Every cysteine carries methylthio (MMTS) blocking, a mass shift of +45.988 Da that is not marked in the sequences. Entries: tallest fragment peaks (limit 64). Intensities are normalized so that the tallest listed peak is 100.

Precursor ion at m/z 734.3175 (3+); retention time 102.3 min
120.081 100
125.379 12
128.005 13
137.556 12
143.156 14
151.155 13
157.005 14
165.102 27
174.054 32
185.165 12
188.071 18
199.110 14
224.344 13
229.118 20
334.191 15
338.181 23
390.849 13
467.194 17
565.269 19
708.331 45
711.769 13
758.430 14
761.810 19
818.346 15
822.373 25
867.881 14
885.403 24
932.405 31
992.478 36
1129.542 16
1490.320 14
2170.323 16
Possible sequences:
1) FW(+3.99)EVICDEHGINPSGEYR 90%
Modified residues: oxidation to kynurenine on W2
Calculated mass: 2199.9354 Da
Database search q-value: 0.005
Observed mass: 2199.931 Da
Order taken from the database: F1-E3, C6-E8, G10-I11, P13-G15, Y17-R18
Peak annotations: 120.08: F immonium; 708.33: y6; 992.48: y9; 932.41: b16 2+; 822.37: y7; 338.18: y2; 229.12: internal-EV; 761.81: y13 2+; 565.27: y10 2+; 467.19: b3; 1129.54: y10; 818.35: y14 2+; 867.88: b15 2+

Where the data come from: organism=Marchantia polymorpha. Digested with trypsin. Spectra were recorded on Orbitrap Exploris 480 using HCD fragmentation.